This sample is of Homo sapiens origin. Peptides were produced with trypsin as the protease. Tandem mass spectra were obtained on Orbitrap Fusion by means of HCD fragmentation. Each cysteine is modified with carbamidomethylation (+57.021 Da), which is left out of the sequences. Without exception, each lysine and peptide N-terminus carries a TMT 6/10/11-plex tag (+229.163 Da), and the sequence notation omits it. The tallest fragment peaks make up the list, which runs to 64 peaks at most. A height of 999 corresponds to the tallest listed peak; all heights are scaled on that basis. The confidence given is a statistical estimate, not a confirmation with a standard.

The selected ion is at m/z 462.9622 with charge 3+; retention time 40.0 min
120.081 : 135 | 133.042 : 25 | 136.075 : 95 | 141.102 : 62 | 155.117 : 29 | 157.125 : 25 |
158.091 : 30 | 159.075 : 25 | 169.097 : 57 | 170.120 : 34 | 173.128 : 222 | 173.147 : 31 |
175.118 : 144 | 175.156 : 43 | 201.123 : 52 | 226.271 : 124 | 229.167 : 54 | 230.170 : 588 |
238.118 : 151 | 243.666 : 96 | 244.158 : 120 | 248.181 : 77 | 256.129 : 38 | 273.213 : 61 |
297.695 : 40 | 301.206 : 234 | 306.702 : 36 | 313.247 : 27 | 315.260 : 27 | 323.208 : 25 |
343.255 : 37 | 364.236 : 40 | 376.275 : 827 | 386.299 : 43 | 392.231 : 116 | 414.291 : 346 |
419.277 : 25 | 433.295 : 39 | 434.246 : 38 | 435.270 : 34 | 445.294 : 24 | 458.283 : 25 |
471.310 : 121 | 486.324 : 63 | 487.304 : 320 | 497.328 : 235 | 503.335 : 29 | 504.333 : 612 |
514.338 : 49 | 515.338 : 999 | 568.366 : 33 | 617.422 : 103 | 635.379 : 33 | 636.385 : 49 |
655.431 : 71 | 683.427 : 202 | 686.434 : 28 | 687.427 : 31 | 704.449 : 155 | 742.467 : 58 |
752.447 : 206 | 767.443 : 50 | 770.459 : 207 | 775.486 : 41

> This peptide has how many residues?
9 residues.

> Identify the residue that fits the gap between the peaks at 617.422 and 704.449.
The match is serine (S): gap 87.027, residue mass 87.032.

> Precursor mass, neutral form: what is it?
Mass (neutral) 1385.865 Da, computed as (m/z − 1.00728) × 3.

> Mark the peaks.
141.102 PA-CO internal, 159.075 AS internal, 169.097 PA internal, 173.128 SL-CO internal, 201.123 SL internal, 230.170 tag ion, 238.118 PAS-H2O internal, 244.158 y_2-NH3++, 256.129 PAS internal, 273.213 a_1, 301.206 b_1, 376.275 y_1, 386.299 a_2, 414.291 b_2, 486.324 y_2-H2O, 497.328 b_3-H2O, 504.333 y_2, 515.338 b_3, 617.422 y_3, 655.431 a_5, 683.427 b_5, 686.434 y_4-H2O, 687.427 y_4-NH3, 704.449 y_4, 742.467 a_6, 752.447 b_6-H2O, 770.459 b_6, 775.486 y_5

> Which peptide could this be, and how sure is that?
ALTPASLQK
Reliability: 0.99

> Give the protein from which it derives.
Anaphase-promoting complex subunit 5 (ANAPC5, Q9UJX4), residues 230 to 238.

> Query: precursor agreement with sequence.
The m/z calculates to 462.9622, so the error is 0.0 ppm.